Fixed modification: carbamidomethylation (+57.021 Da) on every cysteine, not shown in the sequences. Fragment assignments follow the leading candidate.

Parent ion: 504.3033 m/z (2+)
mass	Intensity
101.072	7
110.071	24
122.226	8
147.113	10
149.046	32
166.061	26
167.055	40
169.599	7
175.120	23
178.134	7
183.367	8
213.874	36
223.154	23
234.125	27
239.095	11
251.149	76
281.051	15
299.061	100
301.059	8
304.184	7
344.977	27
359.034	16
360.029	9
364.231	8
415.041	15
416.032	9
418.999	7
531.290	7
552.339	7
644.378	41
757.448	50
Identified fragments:
ion	m/z
b2	251.149
y6	757.448
y5	644.378
imm H	110.071
y1	175.120
a2	223.154
b3	364.231
y4	531.290
imm Q	101.072
Candidates:
1) LHILEVQR, probability 0.99
Elemental formula: C45H78N14O12
Monoisotopic mass: 1006.5924 Da
Precursor error: -0.3 ppm
Matched intensity: 38%
Backbone bonds with an ion: 4 of 7
Protein: 1,4-dihydroxy-2-naphthoyl-CoA synthase (menB, P9WNP5)

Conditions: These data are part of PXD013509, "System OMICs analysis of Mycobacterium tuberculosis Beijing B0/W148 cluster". The sample under study is from Mycobacterium tuberculosis. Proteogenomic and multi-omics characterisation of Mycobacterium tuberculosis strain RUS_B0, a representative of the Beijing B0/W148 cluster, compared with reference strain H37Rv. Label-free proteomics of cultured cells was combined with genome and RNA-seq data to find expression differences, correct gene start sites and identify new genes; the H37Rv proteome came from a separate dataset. Sample conditions: material: cells; medium: Middlebrook 7H9 with OADC; extract: whole-cell lysate, in-gel trypsin digest. Enzyme: trypsin. Tandem mass spectra were obtained on Q Exactive.